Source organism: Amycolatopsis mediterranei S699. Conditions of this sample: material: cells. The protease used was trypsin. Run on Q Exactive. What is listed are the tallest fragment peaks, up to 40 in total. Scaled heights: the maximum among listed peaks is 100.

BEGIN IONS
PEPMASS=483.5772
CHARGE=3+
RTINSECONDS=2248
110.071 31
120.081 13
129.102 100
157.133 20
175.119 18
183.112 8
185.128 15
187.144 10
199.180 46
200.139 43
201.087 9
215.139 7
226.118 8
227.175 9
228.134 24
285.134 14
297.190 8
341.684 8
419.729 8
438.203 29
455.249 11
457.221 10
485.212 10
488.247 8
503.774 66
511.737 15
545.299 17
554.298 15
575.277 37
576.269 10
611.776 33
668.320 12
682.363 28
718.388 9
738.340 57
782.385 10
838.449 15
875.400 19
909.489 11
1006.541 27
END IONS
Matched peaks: 738.340: y6 | 199.180: a2 | 575.277: y5 | 611.776: y10++ | 110.071: immonium H | 438.203: y7++ | 875.400: y7 | 175.119: y1 | 511.737: y8++ | 120.081: immonium F | 668.320: y11++ | 485.212: int. AEFH | 227.175: b2 | 488.247: y4
Rank 1: LLAEFHYSSPER (0.99)
Modifications: none; Molecular formula: C66H97N17O20; Precursor mass error: +0.1 ppm; Matched intensity: 40%; Source protein: APH/ChoK family kinase (RAM_06295, A0A9R0NSG1); Residues: 273-284; Protein's organism: Amycolatopsis mediterranei